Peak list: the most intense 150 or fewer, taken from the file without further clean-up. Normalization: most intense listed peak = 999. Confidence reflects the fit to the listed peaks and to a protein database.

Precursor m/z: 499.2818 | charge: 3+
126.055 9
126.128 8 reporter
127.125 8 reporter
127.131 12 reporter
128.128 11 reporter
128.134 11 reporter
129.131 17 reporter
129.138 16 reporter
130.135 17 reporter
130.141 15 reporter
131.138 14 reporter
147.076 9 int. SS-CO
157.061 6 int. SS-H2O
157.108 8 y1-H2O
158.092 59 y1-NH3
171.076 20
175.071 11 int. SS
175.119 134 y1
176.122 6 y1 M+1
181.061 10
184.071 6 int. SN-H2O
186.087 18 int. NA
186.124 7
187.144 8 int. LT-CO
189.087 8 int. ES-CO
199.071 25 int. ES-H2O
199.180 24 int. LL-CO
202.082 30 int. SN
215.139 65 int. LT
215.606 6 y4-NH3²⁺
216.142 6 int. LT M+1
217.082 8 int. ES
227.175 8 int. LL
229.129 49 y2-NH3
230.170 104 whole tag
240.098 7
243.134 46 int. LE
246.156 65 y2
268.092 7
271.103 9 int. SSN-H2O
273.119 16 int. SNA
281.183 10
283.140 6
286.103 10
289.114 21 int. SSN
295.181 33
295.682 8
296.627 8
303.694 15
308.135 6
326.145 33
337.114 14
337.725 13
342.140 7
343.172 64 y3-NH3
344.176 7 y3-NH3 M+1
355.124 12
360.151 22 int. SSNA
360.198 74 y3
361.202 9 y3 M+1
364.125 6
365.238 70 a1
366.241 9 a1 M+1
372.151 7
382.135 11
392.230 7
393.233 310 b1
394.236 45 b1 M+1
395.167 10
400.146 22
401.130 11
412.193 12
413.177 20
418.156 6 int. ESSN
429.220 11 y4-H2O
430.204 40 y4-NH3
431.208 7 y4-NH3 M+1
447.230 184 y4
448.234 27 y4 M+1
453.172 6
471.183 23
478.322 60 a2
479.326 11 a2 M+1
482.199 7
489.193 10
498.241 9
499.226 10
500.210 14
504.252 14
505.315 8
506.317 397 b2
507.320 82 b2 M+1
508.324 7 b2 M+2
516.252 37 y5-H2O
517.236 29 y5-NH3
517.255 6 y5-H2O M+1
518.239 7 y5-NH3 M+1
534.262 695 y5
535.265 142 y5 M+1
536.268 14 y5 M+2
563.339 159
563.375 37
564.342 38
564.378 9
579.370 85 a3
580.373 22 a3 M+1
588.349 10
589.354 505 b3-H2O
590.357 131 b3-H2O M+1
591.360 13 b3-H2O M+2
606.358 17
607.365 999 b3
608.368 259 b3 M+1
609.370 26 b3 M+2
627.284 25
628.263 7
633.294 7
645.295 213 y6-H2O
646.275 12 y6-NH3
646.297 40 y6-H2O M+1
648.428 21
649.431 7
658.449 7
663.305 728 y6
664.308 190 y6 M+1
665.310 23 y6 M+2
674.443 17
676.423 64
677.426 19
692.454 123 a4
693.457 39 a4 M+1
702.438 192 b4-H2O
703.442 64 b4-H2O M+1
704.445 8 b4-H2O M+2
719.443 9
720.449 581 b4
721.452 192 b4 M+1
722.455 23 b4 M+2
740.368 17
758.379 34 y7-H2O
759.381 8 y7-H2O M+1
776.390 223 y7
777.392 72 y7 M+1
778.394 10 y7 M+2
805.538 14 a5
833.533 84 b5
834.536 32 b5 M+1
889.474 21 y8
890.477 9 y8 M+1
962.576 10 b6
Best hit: (tmt)-YLTLLESSNAR (prob. 0.99)
Calculated mass: 1494.8245 Da
Bonds covered: 10 of 10
Neutral mass: 1494.824 Da
Order not fixed by the main ion series: none

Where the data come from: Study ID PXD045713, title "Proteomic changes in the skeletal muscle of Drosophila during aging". Organism(s): Drosophila melanogaster. The sample: run type: fraction series; strain: w1118; material: thorax (skeletal muscle), male; mixed conditions: age 1 week and 8 weeks; fraction: 5. The digest was prepared with trypsin. Fragmentation: HCD; instrument: Orbitrap Fusion.